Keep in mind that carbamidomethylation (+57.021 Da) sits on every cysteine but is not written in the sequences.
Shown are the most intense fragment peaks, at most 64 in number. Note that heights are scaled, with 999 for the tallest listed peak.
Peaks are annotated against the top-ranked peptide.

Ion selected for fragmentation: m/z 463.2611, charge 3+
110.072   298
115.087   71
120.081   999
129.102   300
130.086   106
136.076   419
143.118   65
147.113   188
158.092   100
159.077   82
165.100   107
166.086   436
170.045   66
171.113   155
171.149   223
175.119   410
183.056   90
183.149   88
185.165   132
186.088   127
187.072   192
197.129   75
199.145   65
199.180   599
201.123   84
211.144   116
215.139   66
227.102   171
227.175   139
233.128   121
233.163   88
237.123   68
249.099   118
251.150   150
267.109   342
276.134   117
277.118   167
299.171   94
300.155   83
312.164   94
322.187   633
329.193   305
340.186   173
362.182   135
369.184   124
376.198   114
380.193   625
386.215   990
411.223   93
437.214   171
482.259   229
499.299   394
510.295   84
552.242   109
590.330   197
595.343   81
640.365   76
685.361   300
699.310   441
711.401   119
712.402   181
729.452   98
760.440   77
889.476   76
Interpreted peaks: y1 (175.119), y3 (329.193), y3++ (165.100), y4 (386.215), y5 (499.299), y7 (685.361), b2 (267.109), b3 (380.193), b5 (590.330), b7 (760.440), b8 (889.476), y1-NH3 (158.092), y3-NH3 (312.164), y4-NH3 (369.184), b2-H2O (249.099), b3-H2O (362.182), int(LGE) (300.155), int(PLLGE) (510.295), imm. H (110.072)
Best candidate: EHLPLLGELGPGR (confident, 99%)
Elemental formula: C62H102N18O18
Calculated mass: 1386.7619 Da
Precursor mass error: -0.3 ppm
Explained intensity: 37%
Backbone bonds with an ion: 9 of 12
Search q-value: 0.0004

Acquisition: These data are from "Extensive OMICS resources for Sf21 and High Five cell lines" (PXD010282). Organisms in this study: Spodoptera frugiperda and Trichoplusia ni. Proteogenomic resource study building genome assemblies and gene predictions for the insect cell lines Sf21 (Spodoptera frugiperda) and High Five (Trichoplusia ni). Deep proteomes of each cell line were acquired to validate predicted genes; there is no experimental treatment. Sample details: strain: Sf21; material: cells; extract: tryptic peptides, high pH reversed-phase prefractionated; method: MaxQuant Andromeda peak list, HCD FTMS. Enzymatic digestion was performed using trypsin. Fragment m/z values are singly charged equivalents where a charge could be assigned, and as recorded otherwise.